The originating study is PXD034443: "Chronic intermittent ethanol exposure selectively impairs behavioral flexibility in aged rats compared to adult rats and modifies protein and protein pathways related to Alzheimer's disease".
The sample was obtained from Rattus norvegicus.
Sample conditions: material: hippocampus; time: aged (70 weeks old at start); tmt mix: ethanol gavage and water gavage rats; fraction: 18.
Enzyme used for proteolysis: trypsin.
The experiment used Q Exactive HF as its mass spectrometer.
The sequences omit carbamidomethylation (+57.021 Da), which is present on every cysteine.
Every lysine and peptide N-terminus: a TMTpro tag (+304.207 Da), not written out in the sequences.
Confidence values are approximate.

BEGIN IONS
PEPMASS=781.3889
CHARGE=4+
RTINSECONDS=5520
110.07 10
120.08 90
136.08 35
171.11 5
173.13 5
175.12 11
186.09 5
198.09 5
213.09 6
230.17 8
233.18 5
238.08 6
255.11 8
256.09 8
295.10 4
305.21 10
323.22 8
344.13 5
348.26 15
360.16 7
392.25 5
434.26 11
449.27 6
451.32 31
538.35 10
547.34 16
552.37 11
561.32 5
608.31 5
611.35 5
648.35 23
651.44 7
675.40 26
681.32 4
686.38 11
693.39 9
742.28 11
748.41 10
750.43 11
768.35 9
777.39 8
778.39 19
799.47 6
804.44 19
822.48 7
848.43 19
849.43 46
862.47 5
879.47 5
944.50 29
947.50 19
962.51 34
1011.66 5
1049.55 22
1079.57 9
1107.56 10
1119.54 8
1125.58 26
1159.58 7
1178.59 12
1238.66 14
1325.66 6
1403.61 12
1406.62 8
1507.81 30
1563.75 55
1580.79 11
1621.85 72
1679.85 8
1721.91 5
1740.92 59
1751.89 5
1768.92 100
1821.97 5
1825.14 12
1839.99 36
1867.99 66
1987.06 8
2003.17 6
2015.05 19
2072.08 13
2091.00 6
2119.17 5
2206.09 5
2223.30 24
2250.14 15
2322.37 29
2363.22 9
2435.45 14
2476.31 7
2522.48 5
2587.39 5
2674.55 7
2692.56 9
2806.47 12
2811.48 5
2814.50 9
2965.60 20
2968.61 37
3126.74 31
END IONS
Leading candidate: ELQEGTYIM(ox)SAGPTFETVAESCLLR
ID confidence: 99%
Mods: oxidation on M9
Calculated mass: 3121.5272 Da
Precursor error: -0.2 ppm
Backbone bonds with an ion: 13 of 24
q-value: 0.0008
From protein: Purine nucleoside phosphorylase (Pnp, P85973)
Residues: 186-210
Species: Rattus norvegicus
Precursor neutral mass: 3121.526 Da
Residues whose order the peaks leave open: G5-T6, M9-T17, C22-L24
Fragment annotation:
120.08: immonium F
136.08: immonium Y
175.12: y1
305.21: tag ion
434.26: b1
547.34: b2
561.32: y4
648.35: y5
675.40: b3
777.39: y6
804.44: b4
848.43: y7
944.50: b6-H2O
947.50: y8
962.51: b6
1107.56: b7-H2O
1125.58: b7
1159.58: y10-H2O
1238.66: b8